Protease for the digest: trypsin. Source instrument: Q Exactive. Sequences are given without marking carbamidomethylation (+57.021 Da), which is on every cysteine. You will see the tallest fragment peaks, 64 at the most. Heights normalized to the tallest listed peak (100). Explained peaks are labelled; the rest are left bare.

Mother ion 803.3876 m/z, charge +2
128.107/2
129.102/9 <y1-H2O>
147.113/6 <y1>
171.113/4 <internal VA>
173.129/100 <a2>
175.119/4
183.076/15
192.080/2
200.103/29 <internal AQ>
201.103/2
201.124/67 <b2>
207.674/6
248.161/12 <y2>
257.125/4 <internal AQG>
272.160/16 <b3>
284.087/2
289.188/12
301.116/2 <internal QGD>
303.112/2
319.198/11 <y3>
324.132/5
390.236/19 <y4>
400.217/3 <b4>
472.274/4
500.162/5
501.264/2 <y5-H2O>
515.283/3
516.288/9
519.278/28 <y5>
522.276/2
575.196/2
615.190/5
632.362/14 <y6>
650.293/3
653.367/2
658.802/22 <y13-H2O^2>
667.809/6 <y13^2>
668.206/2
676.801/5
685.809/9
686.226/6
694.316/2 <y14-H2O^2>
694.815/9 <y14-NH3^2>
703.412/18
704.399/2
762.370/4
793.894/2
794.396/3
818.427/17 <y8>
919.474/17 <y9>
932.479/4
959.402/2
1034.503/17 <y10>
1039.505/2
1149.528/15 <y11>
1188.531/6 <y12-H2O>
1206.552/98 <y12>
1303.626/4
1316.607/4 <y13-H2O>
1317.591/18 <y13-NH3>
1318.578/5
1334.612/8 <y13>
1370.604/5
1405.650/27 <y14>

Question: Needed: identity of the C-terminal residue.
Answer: Lysine, K.

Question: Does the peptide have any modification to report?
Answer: No, there is none to report.

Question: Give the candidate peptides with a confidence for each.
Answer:
* TVAQGDDTDAIEAATK [0.99]

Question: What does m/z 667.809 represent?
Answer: m/z 667.809 is identified as y13^2, representing the last 13 residues (QGDDTDAIEAATK), charge 2+.

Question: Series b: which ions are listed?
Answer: b2, b3 and b4.